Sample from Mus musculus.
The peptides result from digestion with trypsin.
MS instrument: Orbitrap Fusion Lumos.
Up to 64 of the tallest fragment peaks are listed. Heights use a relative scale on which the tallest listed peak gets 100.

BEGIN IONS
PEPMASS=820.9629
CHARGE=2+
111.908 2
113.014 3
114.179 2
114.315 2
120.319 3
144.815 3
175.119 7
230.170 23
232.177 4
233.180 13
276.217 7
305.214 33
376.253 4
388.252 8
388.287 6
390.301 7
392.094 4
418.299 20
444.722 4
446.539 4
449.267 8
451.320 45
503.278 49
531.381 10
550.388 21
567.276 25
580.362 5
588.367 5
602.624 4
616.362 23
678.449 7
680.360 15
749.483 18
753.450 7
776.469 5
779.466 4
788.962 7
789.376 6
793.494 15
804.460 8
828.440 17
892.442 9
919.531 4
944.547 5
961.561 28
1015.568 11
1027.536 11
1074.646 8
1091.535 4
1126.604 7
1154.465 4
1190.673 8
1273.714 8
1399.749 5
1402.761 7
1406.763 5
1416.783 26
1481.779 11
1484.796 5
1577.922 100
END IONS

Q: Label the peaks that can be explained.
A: 451.32: y1 +K[+304.2071], 550.39: y2 +V, 678.45: y3 +Q, 749.48: y4 +A, 961.56: y6 +PD, 1074.65: y7 +L, 567.28: b2 +[+304.2071]-M[+15.9949]D, 680.36: b3 +L, 892.44: b5 +PD, 1091.54: b7 +AQ, 503.28: b2-CH4SO, 616.36: b3-CH4SO, 828.44: b5-CH4SO, 1027.54: b7-CH4SO, 1126.60: b8-CH4SO, 788.96: p-CH4SO^2+, 305.21: whole tag

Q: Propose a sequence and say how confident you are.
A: [+304.2071]-M[+15.9949]DLPDAQVK[+304.2071] (0.99)

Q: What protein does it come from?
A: GTP-binding protein 10 (Gtpbp10, Q8K013), residues 280 to 288.

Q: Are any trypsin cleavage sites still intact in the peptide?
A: Zero.

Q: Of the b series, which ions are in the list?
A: b2, b3, b5 and b7.

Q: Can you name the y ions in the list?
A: y1, y2, y3, y4, y6 and y7.